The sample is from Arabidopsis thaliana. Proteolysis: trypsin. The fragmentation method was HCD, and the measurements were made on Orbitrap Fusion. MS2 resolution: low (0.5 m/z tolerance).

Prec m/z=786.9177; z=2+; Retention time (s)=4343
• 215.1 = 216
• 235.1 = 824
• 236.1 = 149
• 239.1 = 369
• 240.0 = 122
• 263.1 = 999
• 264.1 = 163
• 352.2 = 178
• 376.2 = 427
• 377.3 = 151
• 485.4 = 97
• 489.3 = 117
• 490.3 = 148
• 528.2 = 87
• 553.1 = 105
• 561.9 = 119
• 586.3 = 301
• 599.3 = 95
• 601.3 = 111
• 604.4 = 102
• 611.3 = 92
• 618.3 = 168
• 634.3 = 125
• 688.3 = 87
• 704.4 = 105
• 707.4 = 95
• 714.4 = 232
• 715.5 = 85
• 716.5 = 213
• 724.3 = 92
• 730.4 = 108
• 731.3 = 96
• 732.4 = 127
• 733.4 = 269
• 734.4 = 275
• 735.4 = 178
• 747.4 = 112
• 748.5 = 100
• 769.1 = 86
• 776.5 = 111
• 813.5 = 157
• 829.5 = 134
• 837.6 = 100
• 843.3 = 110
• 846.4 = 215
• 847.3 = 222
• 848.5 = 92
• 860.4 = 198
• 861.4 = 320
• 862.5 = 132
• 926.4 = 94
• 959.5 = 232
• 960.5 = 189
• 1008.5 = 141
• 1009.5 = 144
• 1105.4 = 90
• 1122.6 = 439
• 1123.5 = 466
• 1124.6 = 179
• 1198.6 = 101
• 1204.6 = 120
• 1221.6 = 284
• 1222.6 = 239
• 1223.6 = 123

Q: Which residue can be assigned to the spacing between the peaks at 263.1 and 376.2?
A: It works out to 113.1, which fits leucine or isoleucine (L/I) (residue mass 113.1).

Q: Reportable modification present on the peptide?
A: No, nothing to report.

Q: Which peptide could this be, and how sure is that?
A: VYLIDKEFNVIGY - 0.99

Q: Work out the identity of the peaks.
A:
b2 263.1
a2 235.1
b9 1122.6
b3 376.2
y2 239.1
b7 861.4
b5-18 586.3
b10 1221.6
b10 iso1 1222.6
b6-18 714.4
y3 352.2
b3 iso1 377.3
b8 1008.5
b7 iso1 862.5
b6 732.4
b10-17 1204.6
b4 489.3
b7-18 843.3
a6 704.4
b5 604.4
y8^2 485.4
y10^2 599.3
b9-17 1105.4
b6-18 iso1 715.5

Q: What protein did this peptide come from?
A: Coatomer subunit beta'-1 (At1g79990, Q9CAA0), residues 573 to 585 (shared; other genes: 3).

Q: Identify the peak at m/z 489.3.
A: For m/z 489.3, the assignment is b4: the first 4 residues (VYLI), charge 1+.